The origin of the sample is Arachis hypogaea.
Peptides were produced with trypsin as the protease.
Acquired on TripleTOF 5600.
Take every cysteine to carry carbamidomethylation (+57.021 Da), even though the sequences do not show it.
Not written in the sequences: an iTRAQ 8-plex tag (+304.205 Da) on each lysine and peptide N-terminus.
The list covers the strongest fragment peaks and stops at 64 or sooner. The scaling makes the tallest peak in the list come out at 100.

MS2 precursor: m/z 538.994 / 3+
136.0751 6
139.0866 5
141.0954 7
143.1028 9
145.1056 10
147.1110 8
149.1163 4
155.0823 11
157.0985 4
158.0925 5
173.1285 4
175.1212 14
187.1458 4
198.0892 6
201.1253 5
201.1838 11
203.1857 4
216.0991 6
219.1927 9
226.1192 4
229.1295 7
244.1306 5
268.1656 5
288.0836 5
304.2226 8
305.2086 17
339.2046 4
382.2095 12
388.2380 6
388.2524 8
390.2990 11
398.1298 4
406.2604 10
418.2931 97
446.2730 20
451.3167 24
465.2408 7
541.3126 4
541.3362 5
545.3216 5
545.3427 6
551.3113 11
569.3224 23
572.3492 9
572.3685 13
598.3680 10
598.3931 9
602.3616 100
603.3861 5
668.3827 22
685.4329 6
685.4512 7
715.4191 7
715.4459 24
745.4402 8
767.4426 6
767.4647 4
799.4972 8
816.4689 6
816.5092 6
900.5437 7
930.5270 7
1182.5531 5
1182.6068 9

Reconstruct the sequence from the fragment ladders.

Precursor (3+) at m/z 538.994: neutral mass 1613.960 Da.

y series, read from the C-terminus, beginning at water plus a proton (19.018):
y1 175.1212: +156.1034 = R
y 446.2730: +271.1518 = a gap, not read here
y 545.3427: +99.0697 = V
y 602.3616: +57.0189 = G
y 715.4459: +113.0843 = L/I
y 816.5092: +101.0633 = T
Delta (MH+ - last y): 798.46 = a gap, not read here

b series | from N-terminus | start H+ (1.007):
b1 418.2931: +417.2858 = L/I with the terminal +304.21
b3 572.3685: +154.0754 = maybe G + P; order not shown
b4 685.4512: +113.0827 = L/I
b5 799.4972: +114.0460 = N
b6 900.5437: +101.0465 = T

Reading, N- to C-terminus: L{154.0754}LNTLGV{271.1518}R (unresolved stretches are given as masses). Any L could be I.

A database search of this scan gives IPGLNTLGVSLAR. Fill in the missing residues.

154.0754: PG, 154.074 by calculation
271.1518: SLA, 271.153 by calculation
Peptide mass: 1613.977 Da (calculated).

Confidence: almost certain
Annotated peaks:
* 155.0823 = int PG
* 157.0985 = int GV
* 158.0925 = y1-NH3
* 173.1285 = int SL-CO
* 175.1212 = y1
* 198.0892 = int NT-H2O
* 201.1253 = int SL
* 216.0991 = int NT
* 226.1192 = int GVS-H2O
* 229.1295 = y2-NH3
* 244.1306 = int GVS
* 268.1656 = int PGL
* 382.2095 = int PGLN
* 390.2990 = a1
* 418.2931 = b1
* 446.2730 = y4
* 545.3427 = y5
* 572.3685 = b3
* 602.3616 = y6
* 685.4512 = b4
* 715.4459 = y7
* 799.4972 = b5
* 816.5092 = y8
* 900.5437 = b6
* 930.5270 = y9